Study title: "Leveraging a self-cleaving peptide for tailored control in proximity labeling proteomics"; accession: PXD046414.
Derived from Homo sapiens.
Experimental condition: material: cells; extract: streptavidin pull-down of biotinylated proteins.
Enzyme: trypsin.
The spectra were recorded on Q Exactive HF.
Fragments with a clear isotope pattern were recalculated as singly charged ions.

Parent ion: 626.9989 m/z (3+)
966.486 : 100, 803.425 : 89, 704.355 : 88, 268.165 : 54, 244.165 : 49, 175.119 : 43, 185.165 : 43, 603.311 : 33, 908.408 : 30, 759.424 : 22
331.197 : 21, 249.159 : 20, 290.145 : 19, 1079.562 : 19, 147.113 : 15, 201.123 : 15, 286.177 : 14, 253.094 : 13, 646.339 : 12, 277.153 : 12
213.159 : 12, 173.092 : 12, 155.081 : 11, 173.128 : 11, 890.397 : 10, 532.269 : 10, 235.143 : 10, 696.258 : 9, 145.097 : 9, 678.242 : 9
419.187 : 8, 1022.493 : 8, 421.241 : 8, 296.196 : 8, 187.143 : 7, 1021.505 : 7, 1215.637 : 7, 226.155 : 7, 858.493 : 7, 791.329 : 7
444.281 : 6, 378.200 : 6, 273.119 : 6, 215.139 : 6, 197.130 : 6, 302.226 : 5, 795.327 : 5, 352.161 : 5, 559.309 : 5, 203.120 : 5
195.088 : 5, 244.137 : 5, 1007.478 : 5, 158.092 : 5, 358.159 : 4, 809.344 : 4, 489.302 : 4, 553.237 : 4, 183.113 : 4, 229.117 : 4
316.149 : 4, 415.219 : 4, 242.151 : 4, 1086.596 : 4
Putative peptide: IVEQGHEDLVLSDISPK, 0.99
PTMs: none
Formula: C82H135N21O29
Calculated mass: 1877.9735 Da
Share of listed intensity explained: 28%
Bonds covered: 12 of 16
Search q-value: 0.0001
Organism: Homo sapiens
Peak assignments: y_1 = 147.113 | a_2 = 185.165 | b_2 = 213.159 | y_2-18 = 226.155 | y_2 = 244.165 | int LSD = 316.149 | y_3 = 331.197 | int EDL = 358.159 | int VLSD = 415.219 | y_8-17^2+ = 421.241 | y_4 = 444.281 | y_5 = 559.309 | y_6 = 646.339 | y_7 = 759.424 | y_8 = 858.493 | b_8-18 = 890.397 | b_8 = 908.408 | b_9 = 1021.505 | y_10 = 1086.596 | y_11 = 1215.637